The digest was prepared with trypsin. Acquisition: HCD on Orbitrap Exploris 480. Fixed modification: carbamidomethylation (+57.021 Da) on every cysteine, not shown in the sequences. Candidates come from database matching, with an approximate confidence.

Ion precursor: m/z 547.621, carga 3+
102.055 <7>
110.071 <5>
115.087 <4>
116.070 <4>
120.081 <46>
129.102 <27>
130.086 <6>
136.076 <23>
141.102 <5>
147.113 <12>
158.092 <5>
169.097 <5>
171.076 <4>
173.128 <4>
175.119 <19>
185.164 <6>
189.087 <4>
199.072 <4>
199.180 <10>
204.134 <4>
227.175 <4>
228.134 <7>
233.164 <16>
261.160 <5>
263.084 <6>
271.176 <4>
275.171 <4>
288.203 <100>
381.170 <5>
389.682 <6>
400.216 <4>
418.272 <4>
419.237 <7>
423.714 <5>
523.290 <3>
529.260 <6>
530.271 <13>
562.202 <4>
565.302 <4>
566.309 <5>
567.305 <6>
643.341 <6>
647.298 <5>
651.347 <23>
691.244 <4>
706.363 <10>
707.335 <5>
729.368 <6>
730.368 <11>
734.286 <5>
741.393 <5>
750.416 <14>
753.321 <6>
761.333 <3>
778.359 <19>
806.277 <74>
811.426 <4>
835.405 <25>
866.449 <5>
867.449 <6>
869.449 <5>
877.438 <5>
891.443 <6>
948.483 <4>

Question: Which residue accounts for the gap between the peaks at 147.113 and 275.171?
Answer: The interval measures 128.058 and matches glutamine (Q), residue mass 128.059.

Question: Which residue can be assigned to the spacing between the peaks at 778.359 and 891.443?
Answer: The observed gap, 113.084, agrees with the residue mass of leucine or isoleucine (L/I), 113.084.

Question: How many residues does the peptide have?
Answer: Number of residues: 15.

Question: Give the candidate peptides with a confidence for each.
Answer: NNHNLNALVGATFQK
Confidence: 0.99

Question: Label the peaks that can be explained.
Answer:
  110.071 immonium H
  120.081 immonium F
  129.102 y1-H2O
  130.086 y1-NH3
  147.113 y1
  228.134 internal VGA
  275.171 y2
  381.170 b7-NH3++
  389.682 b7++
  523.290 y4
  651.347 y6
  750.416 y7
  761.333 b7-NH3
  778.359 b7
  891.443 b8